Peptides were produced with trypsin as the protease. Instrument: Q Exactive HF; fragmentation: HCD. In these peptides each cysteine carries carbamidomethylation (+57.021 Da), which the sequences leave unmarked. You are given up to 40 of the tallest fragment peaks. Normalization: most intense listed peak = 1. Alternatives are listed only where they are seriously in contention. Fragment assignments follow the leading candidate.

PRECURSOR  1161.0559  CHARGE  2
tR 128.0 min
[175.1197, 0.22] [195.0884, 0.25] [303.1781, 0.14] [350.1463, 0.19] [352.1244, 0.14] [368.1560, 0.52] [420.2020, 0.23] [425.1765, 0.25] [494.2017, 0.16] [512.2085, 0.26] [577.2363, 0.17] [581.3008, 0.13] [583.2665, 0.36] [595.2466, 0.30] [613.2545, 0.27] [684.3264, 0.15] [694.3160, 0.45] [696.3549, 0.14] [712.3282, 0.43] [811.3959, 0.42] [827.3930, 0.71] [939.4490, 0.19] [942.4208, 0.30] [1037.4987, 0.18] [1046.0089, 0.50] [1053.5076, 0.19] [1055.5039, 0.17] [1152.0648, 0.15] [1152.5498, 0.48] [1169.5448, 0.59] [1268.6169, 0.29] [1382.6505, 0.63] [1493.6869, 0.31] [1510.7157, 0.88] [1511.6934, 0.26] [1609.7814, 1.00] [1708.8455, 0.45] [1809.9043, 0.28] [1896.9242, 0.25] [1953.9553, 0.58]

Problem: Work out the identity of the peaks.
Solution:
y1: 175.1197
y4: 420.2020
y5: 583.2665
y6: 696.3549
y7: 827.3930
y8: 942.4208
y9: 1055.5039
y10: 1169.5448
y11: 1268.6169
y12: 1382.6505
y13: 1510.7157
y14: 1609.7814
y15: 1708.8455
y16: 1809.9043
y17: 1896.9242
y18: 1953.9553
y19(2+): 1046.0089
b3: 368.1560
b4: 425.1765
b5: 512.2085
b6: 613.2545
b7: 712.3282
b8: 811.3959
b9: 939.4490
b10: 1053.5076
b11: 1152.5498
y9-18: 1037.4987
y13-17: 1493.6869
b3-18: 350.1463
b5-18: 494.2017
b6-18: 595.2466
b7-18: 694.3160
prec-18(2+): 1152.0648
int(HG): 195.0884

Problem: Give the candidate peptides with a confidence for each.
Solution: TEHGSTVVQNVNIDMIYGGMR (confidence 99%)

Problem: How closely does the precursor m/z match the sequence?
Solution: Calculation gives m/z 1161.0543, hence an error of +1.4 ppm.